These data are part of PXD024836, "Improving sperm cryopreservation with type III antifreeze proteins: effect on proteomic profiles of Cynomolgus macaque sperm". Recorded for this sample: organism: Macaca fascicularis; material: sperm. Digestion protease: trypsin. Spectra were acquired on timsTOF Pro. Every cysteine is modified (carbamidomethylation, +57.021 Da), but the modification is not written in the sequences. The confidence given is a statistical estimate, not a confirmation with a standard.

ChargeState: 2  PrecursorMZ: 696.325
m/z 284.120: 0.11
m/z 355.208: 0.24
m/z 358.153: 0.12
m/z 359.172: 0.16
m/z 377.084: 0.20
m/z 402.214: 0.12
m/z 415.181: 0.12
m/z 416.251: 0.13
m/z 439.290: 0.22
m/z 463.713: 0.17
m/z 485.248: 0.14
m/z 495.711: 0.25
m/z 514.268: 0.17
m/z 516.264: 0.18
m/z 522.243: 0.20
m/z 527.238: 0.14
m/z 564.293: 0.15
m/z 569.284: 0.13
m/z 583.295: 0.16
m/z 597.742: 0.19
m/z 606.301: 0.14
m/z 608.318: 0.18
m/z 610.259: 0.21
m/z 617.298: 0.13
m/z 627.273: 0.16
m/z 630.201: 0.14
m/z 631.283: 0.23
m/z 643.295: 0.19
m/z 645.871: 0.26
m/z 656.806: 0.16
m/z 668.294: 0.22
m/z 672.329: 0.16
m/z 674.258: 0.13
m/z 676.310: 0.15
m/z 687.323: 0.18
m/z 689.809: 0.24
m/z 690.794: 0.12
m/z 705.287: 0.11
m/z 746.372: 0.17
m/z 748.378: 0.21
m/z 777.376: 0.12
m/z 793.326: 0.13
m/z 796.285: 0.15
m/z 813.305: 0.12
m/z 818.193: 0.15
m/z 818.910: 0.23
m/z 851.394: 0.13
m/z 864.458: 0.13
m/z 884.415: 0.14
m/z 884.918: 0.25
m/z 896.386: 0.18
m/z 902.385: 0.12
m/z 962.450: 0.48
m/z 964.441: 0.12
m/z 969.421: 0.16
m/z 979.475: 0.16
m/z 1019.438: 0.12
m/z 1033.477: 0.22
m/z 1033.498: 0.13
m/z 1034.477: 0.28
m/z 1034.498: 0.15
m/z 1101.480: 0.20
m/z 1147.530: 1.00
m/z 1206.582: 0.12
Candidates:
  IMNATDYVEHAK - 70%
Peak assignments: 1147.530 [y10] | 962.450 [y8] | 355.208 [y3] | 631.283 [y11-NH3^2] | 687.323 [parent-H2O^2] | 746.372 [y6] | 359.172 [b3] | 1034.498 [y9 M+1] | 1033.498 [y9] | 1019.438 [b9-H2O]